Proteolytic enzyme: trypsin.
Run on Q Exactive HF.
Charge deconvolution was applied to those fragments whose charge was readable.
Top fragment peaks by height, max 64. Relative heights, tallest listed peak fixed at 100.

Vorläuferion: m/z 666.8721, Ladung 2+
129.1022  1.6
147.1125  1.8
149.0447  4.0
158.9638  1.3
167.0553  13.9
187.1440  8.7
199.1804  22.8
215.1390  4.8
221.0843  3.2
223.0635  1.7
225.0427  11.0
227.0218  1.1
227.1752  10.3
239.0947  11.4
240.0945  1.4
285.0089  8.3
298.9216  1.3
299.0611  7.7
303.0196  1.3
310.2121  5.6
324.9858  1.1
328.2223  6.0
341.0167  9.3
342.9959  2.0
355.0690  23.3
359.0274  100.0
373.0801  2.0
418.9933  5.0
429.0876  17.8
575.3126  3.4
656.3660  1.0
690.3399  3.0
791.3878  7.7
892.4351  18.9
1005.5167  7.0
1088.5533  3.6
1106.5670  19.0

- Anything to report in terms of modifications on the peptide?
  Nope.

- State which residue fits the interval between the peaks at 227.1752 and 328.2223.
  The residue mass of threonine (T) is 101.0477, which matches the gap of 101.0471.

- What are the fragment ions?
  147.1125 = y1 +K, 575.3126 = y5, 690.3399 = y6 +D, 791.3878 = y7 +T, 892.4351 = y8 +T, 1005.5167 = y9 +L, 1106.5670 = y10 +T, 227.1752 = b2 +LI, 328.2223 = b3 +T, 129.1022 = y1-H2O, 1088.5533 = y10-H2O, 310.2121 = b3-H2O, 199.1804 = a2

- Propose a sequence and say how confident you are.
  - LITLTTDNNTVK (very high, 99%)

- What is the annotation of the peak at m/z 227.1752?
  The signal at m/z 227.1752 is annotated b2: the first 2 residues (LI), charge 1+.

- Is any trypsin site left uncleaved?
  Missed sites: 0.